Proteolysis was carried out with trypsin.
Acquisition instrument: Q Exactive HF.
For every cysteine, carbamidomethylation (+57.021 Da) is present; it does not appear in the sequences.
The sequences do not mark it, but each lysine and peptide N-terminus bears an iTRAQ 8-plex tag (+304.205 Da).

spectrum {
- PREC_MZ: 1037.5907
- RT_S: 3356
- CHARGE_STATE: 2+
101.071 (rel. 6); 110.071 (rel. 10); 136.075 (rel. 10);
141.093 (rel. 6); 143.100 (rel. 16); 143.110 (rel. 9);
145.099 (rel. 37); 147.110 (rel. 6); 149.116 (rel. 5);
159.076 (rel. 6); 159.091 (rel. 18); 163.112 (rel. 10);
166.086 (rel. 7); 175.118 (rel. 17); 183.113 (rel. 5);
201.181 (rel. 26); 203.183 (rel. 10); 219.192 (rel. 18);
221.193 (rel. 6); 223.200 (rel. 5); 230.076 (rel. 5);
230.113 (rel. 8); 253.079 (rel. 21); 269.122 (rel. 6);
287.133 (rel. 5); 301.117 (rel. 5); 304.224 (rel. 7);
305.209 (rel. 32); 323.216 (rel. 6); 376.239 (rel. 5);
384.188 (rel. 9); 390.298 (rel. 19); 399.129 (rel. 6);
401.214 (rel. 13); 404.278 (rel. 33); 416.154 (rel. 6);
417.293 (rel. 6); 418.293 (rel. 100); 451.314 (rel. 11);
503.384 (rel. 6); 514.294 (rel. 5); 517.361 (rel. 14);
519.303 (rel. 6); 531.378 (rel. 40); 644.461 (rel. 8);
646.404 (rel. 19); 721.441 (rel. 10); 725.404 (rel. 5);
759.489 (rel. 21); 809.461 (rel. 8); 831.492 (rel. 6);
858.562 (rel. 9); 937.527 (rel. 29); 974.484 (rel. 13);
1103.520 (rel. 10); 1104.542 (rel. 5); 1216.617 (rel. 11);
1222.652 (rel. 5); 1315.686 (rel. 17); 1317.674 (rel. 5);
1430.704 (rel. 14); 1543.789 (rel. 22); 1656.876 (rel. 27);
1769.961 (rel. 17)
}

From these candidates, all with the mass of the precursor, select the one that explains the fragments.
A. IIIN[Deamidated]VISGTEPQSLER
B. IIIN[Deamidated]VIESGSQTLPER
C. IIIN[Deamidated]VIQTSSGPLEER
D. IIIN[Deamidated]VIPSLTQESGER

Best fit: B

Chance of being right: 99%
Ion assignments:
175.118: y1
401.214: y3
514.294: y4
974.484: y9
1103.520: y10
1216.617: y11
1315.686: y12
1430.704: y13
1543.789: y14
1656.876: y15
418.293: b1
531.378: b2
644.461: b3
759.489: b4
858.562: b5
287.133: y2-17
384.188: y3-17
390.298: a1
503.384: a2
230.113: QT internal
101.071: immonium Q
305.209: tag ion